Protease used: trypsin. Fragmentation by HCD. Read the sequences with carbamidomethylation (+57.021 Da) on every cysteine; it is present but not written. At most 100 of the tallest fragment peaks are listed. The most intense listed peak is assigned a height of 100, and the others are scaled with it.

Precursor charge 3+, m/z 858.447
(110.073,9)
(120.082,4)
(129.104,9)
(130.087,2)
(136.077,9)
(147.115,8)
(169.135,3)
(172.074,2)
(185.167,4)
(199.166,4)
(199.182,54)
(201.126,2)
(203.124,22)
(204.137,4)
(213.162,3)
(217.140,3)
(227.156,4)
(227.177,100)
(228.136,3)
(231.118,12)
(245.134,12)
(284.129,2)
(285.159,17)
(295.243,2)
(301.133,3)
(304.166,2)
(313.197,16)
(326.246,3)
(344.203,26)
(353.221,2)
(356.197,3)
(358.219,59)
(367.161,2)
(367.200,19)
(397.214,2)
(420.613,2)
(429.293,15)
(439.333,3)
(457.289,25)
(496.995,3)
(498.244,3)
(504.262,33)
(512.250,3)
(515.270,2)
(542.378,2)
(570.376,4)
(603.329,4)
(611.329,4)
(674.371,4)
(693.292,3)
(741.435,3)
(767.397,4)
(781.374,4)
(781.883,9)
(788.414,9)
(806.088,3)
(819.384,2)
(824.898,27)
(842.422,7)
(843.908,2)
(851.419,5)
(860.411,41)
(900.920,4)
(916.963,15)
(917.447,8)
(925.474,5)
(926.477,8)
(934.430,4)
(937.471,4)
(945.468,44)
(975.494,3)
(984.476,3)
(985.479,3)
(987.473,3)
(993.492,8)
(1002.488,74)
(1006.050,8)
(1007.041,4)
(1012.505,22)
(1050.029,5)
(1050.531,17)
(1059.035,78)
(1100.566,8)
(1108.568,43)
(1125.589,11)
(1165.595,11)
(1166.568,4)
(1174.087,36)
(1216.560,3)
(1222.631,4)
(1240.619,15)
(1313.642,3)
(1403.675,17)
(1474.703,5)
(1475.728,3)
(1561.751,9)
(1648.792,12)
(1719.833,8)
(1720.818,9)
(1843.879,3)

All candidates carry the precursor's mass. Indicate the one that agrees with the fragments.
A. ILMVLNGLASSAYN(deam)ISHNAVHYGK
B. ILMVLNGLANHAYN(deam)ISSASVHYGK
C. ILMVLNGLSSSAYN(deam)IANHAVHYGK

Option A. Matched b and y ions per candidate: 30 for A, 20 for B and 20 for C.

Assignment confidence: 99%
Explained peaks: 147.115 = y1 +K, 204.137 = y2 +G, 367.200 = y3 +Y, 504.262 = y4 +H, 603.329 = y5 +V, 674.371 = y6 +A, 788.414 = y7 +N, 925.474 = y8 +H, 1012.505 = y9 +S, 1125.589 = y10 +I, 1240.619 = y11 +N(deam), 1403.675 = y12 +Y, 1474.703 = y13 +A, 1561.751 = y14 +S, 781.374 = y14²⁺, 1648.792 = y15 +S, 824.898 = y15²⁺, 1719.833 = y16 +A, 860.411 = y16²⁺, 916.963 = y17²⁺ +L, 945.468 = y18²⁺ +G, 1002.488 = y19²⁺ +N, 1059.035 = y20²⁺ +L, 1108.568 = y21²⁺ +V, 1174.087 = y22²⁺ +M, 227.177 = b2 +IL, 358.219 = b3 +M, 457.289 = b4 +V, 570.376 = b5 +L, 741.435 = b7 +NG, 129.104 = y1-H2O, 130.087 = y1-NH3, 498.244 = y9-NH3²⁺, 851.419 = y16-H2O²⁺, 993.492 = y19-H2O²⁺, 1050.029 = y20-H2O²⁺, 1050.531 = y20-NH3²⁺, 1165.595 = y22-NH3²⁺, 199.182 = a2, 429.293 = a4, 542.378 = a5, 172.074 = internal-NG, 185.167 = internal-VL-CO, 201.126 = internal-IS, 203.124 = internal-MV-CO, 213.162 = internal-VL, 217.140 = internal-LM-CO, 228.136 = internal-LN, 231.118 = internal-MV, 245.134 = internal-LM, 285.159 = internal-LNG, 301.133 = internal-HY, 344.203 = internal-LMV, 356.197 = internal-NGLA, 110.073 = H immonium, 136.077 = Y immonium